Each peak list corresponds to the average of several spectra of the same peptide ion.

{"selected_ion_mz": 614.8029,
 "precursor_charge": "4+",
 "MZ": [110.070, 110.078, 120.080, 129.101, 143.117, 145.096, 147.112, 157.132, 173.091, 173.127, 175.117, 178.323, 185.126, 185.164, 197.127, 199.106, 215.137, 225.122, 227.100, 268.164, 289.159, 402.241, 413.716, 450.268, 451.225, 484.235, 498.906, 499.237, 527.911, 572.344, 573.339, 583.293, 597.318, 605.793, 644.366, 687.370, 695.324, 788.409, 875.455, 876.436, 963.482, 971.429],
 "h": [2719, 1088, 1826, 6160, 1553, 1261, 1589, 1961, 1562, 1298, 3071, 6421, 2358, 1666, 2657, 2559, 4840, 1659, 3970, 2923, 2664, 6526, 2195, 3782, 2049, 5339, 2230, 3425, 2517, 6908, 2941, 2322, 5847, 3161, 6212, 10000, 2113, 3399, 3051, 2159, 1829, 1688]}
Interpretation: PELKDDKEISSHDSSTN[Deamidated]GLINR - 0.99
PTMs: deamidation on N17 | Elemental formula: C101H166N30O41 | Cleavages seen: 12 of 21 | From protein: Glucose-6-phosphate isomerase (pgi, P0A6T1) | Protein's organism: Escherichia coli | Stretches of unproven order: P1-E2, L3-D5, D6-K7, E8-D13
Annotation:
687.370	y6+
572.344	y5+
402.241	y3+
227.100	b2+
450.268	b4-H2O+
499.237	b13+++ M+1
788.409	y7+
175.117	y1+
875.455	y8+
573.339	y5+ M+1
110.070	H immonium
289.159	y2+
199.106	a2+
527.911	b14+++
583.293	b5+
498.906	b13+++
413.716	b7++
971.429	b18++

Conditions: Species sampled: Escherichia coli. The fragments were produced by HCD.